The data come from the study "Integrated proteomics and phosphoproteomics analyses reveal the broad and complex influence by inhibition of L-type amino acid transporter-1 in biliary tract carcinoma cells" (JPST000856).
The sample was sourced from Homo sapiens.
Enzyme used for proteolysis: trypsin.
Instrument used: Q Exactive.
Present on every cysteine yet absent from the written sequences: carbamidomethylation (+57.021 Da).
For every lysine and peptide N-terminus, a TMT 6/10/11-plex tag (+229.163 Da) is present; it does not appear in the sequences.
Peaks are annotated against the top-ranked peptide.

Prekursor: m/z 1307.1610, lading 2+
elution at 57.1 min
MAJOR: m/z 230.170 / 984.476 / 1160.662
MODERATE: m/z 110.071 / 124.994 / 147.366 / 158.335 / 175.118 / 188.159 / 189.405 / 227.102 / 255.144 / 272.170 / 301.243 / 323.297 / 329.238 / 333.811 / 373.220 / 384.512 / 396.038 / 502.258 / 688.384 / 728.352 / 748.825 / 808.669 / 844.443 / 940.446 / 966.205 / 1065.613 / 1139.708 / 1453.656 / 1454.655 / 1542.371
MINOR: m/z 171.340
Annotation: y1 +R = 175.118, y2 +P = 272.170, y3 +T = 373.220, y4 +E = 502.258, y6 +PE = 728.352, y9 +GAQ = 984.476, y14 = 1453.656, b1 +V = 329.238, b5 = 688.384, b7 +KD = 1160.662, y2-NH3 = 255.144, a1 = 301.243, int(PE) = 227.102, tag ion = 230.170, y14 isotope = 1454.655
Sequence: VSQGSKDPAEGDGAQPEETPR
Assignment confidence: probable
Share of listed intensity explained: 70% | From protein: Neutral alpha-glucosidase AB (GANAB, Q14697) | Protein's organism: Homo sapiens | Order not fixed by the main ion series: S2-S5, K6-D7, P8-D12, G13-Q15, P16-E17